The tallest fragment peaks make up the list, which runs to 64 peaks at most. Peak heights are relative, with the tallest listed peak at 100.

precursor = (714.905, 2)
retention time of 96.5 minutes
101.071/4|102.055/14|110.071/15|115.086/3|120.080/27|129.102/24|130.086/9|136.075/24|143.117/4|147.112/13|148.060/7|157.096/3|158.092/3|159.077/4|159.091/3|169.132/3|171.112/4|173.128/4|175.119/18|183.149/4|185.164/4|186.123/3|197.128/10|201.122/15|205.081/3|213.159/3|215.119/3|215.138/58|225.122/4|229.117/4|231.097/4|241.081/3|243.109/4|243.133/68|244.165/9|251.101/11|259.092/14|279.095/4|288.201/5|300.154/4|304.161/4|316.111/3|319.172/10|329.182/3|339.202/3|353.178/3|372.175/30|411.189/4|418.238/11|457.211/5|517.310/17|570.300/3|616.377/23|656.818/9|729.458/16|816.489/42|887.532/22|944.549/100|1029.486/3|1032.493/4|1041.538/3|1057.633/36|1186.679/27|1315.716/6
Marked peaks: 102.06: imm(E), 129.10: int. VG-28, 143.12: int. LG-28, 157.10: int. VG, 158.09: y(1)-17, 159.08: int. AS, 171.11: int. LG, 173.13: int. SL-28, 175.12: y(1), 185.16: int. LV-28, 201.12: int. SL, 213.16: int. LV, 215.14: a(2), 225.12: b(2)-18, 231.10: int. EE-28, 241.08: int. EE-18, 243.13: b(2), 259.09: int. EE, 300.15: int. ELG, 319.17: y(3), 329.18: int. LGAS, 372.18: b(3), 418.24: y(4), 517.31: y(5), 616.38: y(6), 729.46: y(7), 816.49: y(8), 887.53: y(9), 944.55: y(10), 1057.63: y(11), 1186.68: y(12), 1315.72: y(13)
Suggested sequence: IEELGASLVVVGSR
Assignment confidence: 99%
Modifications: none
Calculated monoisotopic mass: 1427.7984 Da
Protein: UspA domain-containing protein (MEDL_60916, A0A8S3UYX3)
Position in protein: 113-126
Neutral mass: 1427.795 Da
Order taken from the database: G12-S13

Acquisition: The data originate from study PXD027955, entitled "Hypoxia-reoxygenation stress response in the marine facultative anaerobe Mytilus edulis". Origin (species): Mytilus edulis. Conditions of this sample: material: digestive gland mitochondria; extract: phosphoprotein enrichment; treatment: normoxic control. Enzyme used for proteolysis: trypsin. The experiment used Q Exactive as its mass spectrometer.